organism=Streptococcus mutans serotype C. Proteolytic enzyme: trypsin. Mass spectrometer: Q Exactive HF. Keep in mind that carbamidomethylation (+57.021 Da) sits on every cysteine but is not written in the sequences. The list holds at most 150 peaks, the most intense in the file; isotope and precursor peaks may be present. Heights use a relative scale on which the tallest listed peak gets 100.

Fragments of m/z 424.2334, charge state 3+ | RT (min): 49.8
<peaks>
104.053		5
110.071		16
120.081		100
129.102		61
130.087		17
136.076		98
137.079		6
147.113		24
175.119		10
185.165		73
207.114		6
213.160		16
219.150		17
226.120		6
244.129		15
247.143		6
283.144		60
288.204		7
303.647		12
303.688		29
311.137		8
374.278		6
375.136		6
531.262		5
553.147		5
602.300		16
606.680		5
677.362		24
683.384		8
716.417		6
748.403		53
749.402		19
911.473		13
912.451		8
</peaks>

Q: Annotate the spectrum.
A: 120.081 -> imm. F | 136.076 -> imm. Y | 185.165 -> a2 | 129.102 -> y1-H2O | 283.144 -> FY-CO internal | 748.403 -> y7 | 147.113 -> y1 | 677.362 -> y6 | 749.402 -> y7 iso1 | 219.150 -> VF-CO internal | 130.087 -> y1-NH3 | 213.160 -> b2 | 244.129 -> DK internal | 911.473 -> y8 | 311.137 -> FY internal | 137.079 -> imm. Y iso1 | 374.278 -> y3 | 375.136 -> AGMD internal | 247.143 -> VF internal | 104.053 -> imm. M

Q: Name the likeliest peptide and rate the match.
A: LVFYAGMDKVK
Reliability: confident, 99%

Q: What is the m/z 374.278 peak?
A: Ion: y3. m/z: 374.278. Corresponds to the last 3 residues (KVK), charge 1+.

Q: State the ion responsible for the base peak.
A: m/z: 120.081 | Ion: imm. F | Description: the immonium ion of phenylalanine

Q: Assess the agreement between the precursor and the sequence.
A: The theoretical value, m/z 424.2337, yields a relative error of -0.6 ppm.

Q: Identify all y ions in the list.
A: y1, y3, y6, y7 and y8.